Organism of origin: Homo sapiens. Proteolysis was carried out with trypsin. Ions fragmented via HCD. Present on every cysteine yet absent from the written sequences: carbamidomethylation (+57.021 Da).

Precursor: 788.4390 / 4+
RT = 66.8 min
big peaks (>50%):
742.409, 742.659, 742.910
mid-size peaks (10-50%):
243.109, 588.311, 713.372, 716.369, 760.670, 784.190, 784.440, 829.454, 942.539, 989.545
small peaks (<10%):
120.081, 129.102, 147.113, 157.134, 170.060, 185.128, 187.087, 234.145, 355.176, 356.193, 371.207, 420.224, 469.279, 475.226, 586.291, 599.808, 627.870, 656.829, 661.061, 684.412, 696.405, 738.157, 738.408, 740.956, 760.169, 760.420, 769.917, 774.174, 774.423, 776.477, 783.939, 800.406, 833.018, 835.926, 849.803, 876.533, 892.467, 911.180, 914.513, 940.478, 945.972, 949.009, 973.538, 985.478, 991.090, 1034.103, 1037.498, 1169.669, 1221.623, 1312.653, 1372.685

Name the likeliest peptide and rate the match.
LAPEFAKRNVKLIALSIDSVEDHLAWSK [high]

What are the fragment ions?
{"y26 4+ iso1": 742.659, "y26 4+ iso2": 742.910, "y26 4+": 742.409, "p-NH3 4+": 784.190, "y26 3+": 989.545, "p-NH3 4+ iso1": 784.440, "y27 4+ iso2": 760.670, "y27 4+ iso1": 760.420, "b2": 185.128, "y10 2+": 586.291, "y8": 985.478, "b12 2+": 684.412, "b11 2+": 627.870, "a2": 157.134, "y27 4+": 760.169, "y1": 147.113, "y1-H2O": 129.102, "b13 2+": 740.956, "b25 3+": 911.180, "y2": 234.145, "p-H2O 4+": 783.939, "y15 2+": 835.926, "y16 2+": 892.467, "Imm-F": 120.081, "b15 2+": 833.018, "b16 2+": 876.533, "y17 2+": 949.009, "y3": 420.224, "b14 2+": 776.477, "b23 3+": 849.803, "y6 2+": 371.207, "y14 2+": 800.406, "b19 2+": 1034.103}